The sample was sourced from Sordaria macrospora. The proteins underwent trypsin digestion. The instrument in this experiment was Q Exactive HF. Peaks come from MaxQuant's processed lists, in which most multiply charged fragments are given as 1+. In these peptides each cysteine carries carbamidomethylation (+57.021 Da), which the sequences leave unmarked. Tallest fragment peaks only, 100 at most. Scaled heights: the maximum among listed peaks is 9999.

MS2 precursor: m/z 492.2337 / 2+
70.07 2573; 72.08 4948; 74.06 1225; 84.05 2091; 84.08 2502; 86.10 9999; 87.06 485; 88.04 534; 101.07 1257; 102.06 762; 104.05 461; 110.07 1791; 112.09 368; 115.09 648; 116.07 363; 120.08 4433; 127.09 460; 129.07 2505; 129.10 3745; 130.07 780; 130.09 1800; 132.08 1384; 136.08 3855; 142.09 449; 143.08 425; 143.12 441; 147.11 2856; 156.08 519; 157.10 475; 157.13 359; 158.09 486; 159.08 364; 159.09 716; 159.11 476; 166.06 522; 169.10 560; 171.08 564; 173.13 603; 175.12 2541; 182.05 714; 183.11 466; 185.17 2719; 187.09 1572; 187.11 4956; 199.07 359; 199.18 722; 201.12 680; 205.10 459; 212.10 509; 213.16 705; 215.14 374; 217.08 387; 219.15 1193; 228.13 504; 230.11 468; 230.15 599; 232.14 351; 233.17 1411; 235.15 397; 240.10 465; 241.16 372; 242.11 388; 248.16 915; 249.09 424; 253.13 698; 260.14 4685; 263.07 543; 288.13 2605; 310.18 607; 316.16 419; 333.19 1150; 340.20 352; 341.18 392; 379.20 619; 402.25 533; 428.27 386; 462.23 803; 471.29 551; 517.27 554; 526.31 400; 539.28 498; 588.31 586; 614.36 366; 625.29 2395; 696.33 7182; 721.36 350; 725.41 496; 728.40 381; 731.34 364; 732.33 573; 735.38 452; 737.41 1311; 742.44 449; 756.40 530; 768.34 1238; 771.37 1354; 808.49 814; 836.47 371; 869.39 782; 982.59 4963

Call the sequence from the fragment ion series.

The 2+ precursor ion, m/z 492.2337, has neutral mass 982.453 Da.

y series | from C-terminus | start H2O + H+ (19.018):
y1 175.12: +156.10 = R
y2 232.14: +57.02 = G
y3 333.19: +101.05 = T
y4 462.23: +129.04 = E
y5 625.29: +163.06 = Y
y6 696.33: +71.04 = A
From the last y ion to the intact peptide (MH+): 287.13 = tentatively M + R, or T + W, order unknown

From these steps alone: <gap 287.13>AYETGR.

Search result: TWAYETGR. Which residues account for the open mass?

The gap of 287.13 is TW, calculated 287.127.
Calculated mass 982.451 Da; observed 982.453 Da.

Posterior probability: 0.99
Labelled peaks:
a1 74.06
immonium E-18 84.05
immonium E 102.06
immonium R-17 112.09
immonium Y 136.08
y1-17 158.09
immonium W 159.09
y1 175.12
y2 232.14
a2 260.14
b2 288.13
y3-17 316.16
y3 333.19
y4 462.23
y5 625.29
y6 696.33